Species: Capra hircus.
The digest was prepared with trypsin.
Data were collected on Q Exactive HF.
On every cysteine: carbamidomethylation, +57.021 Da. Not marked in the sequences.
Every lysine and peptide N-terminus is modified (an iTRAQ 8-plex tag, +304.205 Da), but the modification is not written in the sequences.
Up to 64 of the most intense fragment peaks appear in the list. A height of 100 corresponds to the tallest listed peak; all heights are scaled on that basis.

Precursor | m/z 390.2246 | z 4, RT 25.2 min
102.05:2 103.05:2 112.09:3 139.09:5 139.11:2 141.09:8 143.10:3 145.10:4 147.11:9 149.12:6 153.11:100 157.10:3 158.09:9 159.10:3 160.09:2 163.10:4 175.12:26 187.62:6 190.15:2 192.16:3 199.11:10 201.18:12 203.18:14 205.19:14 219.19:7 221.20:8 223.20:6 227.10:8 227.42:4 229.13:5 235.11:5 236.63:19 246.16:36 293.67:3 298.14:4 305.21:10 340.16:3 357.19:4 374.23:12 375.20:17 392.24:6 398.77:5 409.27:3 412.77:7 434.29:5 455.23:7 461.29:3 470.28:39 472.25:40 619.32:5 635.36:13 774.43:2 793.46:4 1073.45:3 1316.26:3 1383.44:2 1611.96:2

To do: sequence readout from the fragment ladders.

At charge 4+, a precursor m/z of 390.2246 gives a neutral mass of 1556.869 Da.

y series, C-terminal end first, starting from the mass of water plus a proton (19.018):
y1 175.12: +156.10 = R
y2 246.16: +71.04 = A
y3 375.20: +129.04 = E
y4 472.25: +97.05 = P
y5 619.32: +147.07 = F
The last y ion falls 938.56 short of MH+, which corresponds to a gap, not read here

Partial sequence: <gap 938.56>FPEAR.

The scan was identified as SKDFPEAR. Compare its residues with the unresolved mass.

(itraq8)-SK(itraq8)D accounts for the 938.56 gap (calc. 938.565).
The peptide's calculated mass is 1556.877 Da.

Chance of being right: 99%
Interpreted peaks:
472.25  y4
470.28  b3 2+
246.16  y2
175.12  y1
236.63  y4 2+
375.20  y3
199.11  int. PE-CO
158.09  y1-NH3
227.10  int. PE
455.23  y4-NH3
412.77  b2 2+
392.24  b1
229.13  y2-NH3
619.32  y5
298.14  int. PEA
357.19  y3-H2O
461.29  b3-H2O 2+
112.09  imm R-NH3
102.05  imm E